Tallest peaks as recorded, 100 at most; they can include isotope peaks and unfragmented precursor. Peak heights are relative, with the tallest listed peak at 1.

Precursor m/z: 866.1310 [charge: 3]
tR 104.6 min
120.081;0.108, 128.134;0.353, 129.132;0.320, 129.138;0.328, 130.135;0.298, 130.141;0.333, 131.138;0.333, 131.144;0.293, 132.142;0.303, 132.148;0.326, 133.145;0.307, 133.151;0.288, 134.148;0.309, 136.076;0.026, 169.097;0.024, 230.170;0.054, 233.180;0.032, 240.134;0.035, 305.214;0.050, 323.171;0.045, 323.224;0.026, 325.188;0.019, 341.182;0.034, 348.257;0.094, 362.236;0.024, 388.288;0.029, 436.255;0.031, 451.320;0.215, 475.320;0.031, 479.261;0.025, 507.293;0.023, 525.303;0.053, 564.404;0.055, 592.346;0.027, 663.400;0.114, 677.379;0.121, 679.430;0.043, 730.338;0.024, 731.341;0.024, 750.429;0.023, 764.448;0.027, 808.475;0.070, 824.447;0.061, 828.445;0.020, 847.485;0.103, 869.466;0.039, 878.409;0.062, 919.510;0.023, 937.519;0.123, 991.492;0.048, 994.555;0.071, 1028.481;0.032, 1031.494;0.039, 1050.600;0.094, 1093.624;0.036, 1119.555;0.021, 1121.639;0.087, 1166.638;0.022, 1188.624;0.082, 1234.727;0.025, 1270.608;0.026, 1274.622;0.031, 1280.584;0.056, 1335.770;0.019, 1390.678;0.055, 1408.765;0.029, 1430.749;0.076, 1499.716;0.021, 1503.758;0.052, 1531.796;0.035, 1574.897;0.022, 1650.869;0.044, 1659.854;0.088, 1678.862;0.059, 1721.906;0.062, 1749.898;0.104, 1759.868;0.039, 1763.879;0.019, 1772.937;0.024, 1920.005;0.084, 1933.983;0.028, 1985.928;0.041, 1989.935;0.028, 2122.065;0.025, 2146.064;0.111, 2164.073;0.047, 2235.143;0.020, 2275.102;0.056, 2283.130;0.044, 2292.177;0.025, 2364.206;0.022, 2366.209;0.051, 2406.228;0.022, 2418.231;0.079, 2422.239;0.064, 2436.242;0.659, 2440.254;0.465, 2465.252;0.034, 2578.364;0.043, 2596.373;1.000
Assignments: 120.081 [immonium F], 128.134 [reporter], 129.132 [reporter], 129.138 [reporter], 130.135 [reporter], 130.141 [reporter], 131.138 [reporter], 131.144 [reporter], 132.142 [reporter], 132.148 [reporter], 133.145 [reporter], 133.151 [reporter], 134.148 [reporter], 305.214 [intact tag], 362.236 [b_1], 451.320 [y_1], 475.320 [b_2], 663.400 [y_3], 677.379 [b_4], 750.429 [y_4], 824.447 [b_5], 847.485 [y_5], 994.555 [b_7], 1093.624 [b_8], 1166.638 [y_8], 1390.678 [y_10], 1430.749 [b_11], 1503.758 [y_11], 1531.796 [b_12], 1650.869 [a_13], 1659.854 [y_13], 1678.862 [b_13], 1721.906 [a_14], 1749.898 [b_14], 1772.937 [y_14], 1920.005 [y_15], 1933.983 [b_16], 2122.065 [y_17], 2146.064 [b_18], 2235.143 [y_18], 2596.373 [p]
Assignment: (+304.21)-GLSDFLGVISDTFAPSPDK(+304.21), carrying a sodium ion in place of a proton (+21.982 Da) at an undetermined site - 90%
Species: Rattus norvegicus; Observed mass: 2595.371 Da

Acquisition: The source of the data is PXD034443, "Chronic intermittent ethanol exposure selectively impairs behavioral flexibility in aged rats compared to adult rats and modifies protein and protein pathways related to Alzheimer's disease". This one is from Rattus norvegicus. Sample details: material: hippocampus; time: aged (70 weeks old at start); tmt mix: ethanol gavage and water gavage rats; fraction: 16. The proteins had been digested by trypsin. The mass spectrometer was Q Exactive HF.